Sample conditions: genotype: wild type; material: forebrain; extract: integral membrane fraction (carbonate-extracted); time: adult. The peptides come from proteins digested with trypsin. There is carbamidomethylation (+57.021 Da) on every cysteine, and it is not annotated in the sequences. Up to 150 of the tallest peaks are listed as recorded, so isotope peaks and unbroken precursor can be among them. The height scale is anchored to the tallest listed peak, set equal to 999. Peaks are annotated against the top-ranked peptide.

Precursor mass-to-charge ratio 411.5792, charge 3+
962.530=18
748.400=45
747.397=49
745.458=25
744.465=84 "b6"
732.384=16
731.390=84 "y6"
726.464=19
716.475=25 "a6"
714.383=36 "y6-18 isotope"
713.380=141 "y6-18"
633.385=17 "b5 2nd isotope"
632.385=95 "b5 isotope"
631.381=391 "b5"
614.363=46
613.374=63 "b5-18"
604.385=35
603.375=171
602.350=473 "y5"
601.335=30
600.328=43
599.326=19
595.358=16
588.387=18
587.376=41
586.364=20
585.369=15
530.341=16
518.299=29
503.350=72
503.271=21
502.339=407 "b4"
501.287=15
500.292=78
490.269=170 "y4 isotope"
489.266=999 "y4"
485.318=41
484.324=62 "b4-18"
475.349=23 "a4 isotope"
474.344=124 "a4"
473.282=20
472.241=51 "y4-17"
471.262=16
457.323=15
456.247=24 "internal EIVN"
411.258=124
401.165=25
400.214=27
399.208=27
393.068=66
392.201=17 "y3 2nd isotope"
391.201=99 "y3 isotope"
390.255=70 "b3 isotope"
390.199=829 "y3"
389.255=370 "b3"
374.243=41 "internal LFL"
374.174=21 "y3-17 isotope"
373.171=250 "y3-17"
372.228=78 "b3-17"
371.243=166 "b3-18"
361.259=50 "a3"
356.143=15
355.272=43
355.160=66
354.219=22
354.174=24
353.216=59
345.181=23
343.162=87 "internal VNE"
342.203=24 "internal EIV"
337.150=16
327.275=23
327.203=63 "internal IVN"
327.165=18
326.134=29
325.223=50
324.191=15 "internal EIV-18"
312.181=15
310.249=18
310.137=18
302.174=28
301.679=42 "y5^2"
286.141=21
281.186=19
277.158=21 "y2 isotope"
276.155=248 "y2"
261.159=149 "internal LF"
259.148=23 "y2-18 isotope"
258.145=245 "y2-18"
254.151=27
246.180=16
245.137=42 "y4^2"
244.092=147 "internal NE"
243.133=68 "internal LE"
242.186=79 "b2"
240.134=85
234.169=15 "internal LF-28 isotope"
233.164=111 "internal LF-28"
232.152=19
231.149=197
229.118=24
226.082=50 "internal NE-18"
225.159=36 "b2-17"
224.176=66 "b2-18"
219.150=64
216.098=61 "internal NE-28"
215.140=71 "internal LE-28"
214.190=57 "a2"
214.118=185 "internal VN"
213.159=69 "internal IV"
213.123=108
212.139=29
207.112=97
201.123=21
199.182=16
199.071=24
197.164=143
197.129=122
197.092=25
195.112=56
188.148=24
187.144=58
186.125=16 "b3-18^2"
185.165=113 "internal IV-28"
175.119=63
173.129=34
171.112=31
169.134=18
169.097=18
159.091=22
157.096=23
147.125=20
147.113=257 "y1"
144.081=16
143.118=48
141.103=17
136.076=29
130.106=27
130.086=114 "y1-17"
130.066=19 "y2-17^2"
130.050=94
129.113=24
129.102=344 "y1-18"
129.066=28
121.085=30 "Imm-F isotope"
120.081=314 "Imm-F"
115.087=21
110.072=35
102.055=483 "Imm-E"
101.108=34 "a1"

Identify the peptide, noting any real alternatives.
KLFLEIVNEK, high

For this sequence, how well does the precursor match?
The m/z calculates to 411.5798, so the error is -1.5 ppm.